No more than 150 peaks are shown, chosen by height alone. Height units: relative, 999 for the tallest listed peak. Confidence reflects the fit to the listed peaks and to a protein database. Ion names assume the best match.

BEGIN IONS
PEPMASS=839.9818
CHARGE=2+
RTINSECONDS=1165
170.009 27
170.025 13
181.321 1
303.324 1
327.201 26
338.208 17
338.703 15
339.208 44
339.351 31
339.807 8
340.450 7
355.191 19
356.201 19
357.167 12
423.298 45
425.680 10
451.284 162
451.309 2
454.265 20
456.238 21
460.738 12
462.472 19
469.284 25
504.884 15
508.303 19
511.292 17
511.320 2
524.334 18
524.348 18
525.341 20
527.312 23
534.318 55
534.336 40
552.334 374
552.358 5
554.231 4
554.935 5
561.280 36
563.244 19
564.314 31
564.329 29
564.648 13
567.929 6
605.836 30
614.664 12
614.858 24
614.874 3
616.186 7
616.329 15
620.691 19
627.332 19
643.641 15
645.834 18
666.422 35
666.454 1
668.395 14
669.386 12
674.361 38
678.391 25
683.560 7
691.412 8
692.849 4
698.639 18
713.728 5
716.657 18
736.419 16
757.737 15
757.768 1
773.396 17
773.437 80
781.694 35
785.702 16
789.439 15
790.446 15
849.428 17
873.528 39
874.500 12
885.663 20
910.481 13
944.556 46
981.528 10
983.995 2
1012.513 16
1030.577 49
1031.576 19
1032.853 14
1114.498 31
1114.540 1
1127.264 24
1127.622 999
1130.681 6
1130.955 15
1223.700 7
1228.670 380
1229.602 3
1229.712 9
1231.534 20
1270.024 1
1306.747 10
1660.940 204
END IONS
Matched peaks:
  561.280 y(5)
  674.361 y(6) +I
  773.437 y(7) +V
  1030.577 y(10) +SAV
  1127.622 y(11) +P
  564.314 y(11)²⁺
  1228.670 y(12) +T
  338.208 b(3) +[-17.0265]-QLL
  451.284 b(4) +L
  552.334 b(5) +T
  736.419 b(7) +PS
  605.836 y(12)-H2O²⁺
  534.336 b(5)-H2O
  789.439 b(8)-H2O
  790.446 b(8)-NH3
  454.265 int PSAVV
  1031.576 y(10)+i
Hits:
1. [-17.0265]-QLLLTPSAVVIVEDAK 99%
PTMs: cyclisation to pyroglutamate on the N-terminus
Calculated monoisotopic mass: 1677.9553 Da
Mass error: -3.7 ppm
Share of listed intensity explained: 61%
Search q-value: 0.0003
Protein match: Unconventional myosin-Ic (Myo1c, Q9WTI7)
Protein positions: 939-954
Taxon: Mus musculus
Observed mass: 1677.949 Da
Stretches of unproven order: Q1-L3, A8-V9, V12-K16

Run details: Sample source (organism): Mus musculus. The study maps the interaction partners of the meiotic protein TESMIN in mouse testicular germ cells. Transgenic mice expressing TESMIN fused to BioID2 or TurboID, on Tesmin knockout or heterozygous backgrounds, were compared with wild type. Anti-FLAG immunoprecipitation and streptavidin pull-down of biotinylated proteins were followed by mass spectrometry; biotin was supplied in culture medium or by injection. Digestion enzyme: trypsin. Analysis was carried out on timsTOF Pro.